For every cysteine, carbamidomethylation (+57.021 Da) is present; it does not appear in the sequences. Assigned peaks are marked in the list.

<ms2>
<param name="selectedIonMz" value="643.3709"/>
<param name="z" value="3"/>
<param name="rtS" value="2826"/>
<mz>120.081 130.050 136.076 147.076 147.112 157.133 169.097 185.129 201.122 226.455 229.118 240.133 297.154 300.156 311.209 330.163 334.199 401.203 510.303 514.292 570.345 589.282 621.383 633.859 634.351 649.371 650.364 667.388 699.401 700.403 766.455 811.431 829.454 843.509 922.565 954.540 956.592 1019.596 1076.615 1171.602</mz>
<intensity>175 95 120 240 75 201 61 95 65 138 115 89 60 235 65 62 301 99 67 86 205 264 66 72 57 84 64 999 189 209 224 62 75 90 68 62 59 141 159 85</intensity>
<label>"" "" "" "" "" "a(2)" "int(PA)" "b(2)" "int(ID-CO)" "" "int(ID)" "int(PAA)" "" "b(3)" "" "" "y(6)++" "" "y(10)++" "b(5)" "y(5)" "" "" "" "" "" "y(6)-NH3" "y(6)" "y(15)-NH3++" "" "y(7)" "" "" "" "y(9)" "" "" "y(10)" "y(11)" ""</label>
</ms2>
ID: AIDLTPAAVGPGVVPPANLR (highly likely)
Mods: none | Bonds covered: 9 of 19 | Observed mass: 1927.091 Da | Order not fixed by the main ion series: A1-I2, L4-T5, P6-V9, G12-V13, P16-R20

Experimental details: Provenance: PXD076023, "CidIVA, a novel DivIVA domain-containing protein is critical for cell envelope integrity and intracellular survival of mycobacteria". Sample details: organism: Mycobacterium smegmatis; material: cell lysate immunoprecipitate; treatment: anti-FLAG pull-down; time: 12 h growth. Peptides were generated by digestion with trypsin. The mass spectrometer used was orbitrap, with HCD as the fragmentation method.